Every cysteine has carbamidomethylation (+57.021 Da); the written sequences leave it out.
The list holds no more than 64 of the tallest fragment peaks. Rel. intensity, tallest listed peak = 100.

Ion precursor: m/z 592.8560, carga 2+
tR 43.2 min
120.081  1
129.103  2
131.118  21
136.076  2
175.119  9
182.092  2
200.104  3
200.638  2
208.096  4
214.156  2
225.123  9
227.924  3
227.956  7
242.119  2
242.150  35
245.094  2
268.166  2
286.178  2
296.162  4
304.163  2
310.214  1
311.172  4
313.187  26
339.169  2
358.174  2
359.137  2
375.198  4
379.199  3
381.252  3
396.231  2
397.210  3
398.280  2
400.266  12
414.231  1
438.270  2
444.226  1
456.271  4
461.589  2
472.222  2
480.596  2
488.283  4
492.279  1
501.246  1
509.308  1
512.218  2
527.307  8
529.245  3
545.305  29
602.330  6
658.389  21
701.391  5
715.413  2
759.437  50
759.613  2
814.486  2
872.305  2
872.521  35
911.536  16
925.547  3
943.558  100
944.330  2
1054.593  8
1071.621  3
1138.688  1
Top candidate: LQALTLGLAER, confident
Elemental formula: C52H93N15O16 | Calculated monoisotopic mass: 1183.6925 Da | Precursor error: +4.2 ppm | Intensity explained: 72% | Cleavages seen: 10 of 10 | Observed mass: 1183.697 Da | Residues whose order the peaks leave open: none
Fragment annotation: 175.119 y1 +R, 304.163 y2 +E, 375.198 y3 +A, 488.283 y4 +L, 545.305 y5 +G, 658.389 y6 +L, 759.437 y7 +T, 872.521 y8 +L, 943.558 y9 +A, 1071.621 y10 +Q, 242.150 b2 +LQ, 313.187 b3 +A, 358.174 y3-NH3, 925.547 y9-H2O, 1054.593 y10-NH3, 527.307 y10-H2O^2, 225.123 b2-NH3, 296.162 b3-NH3, 509.308 b5-H2O, 214.156 a2, 200.104 internal QA, 268.166 internal ALT-H2O, 286.178 internal ALT

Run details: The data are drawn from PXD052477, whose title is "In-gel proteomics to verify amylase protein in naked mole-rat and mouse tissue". Organisms in this study: Mus musculus and Heterocephalus glaber. The study asks how naked mole-rat hearts handle glycogen under anoxia and whether amylase protein is present in naked mole-rat and mouse organs. Heart, liver and brain homogenates from both species were separated by SDS-PAGE, and bands in the expected amylase size ranges were excised and analysed by proteomics to verify amylase. Recorded for this sample: extract: in-gel tryptic digest. Proteins were cut into peptides with trypsin. Mass spectrometer: Orbitrap Exploris 480. Fragmentation method: HCD.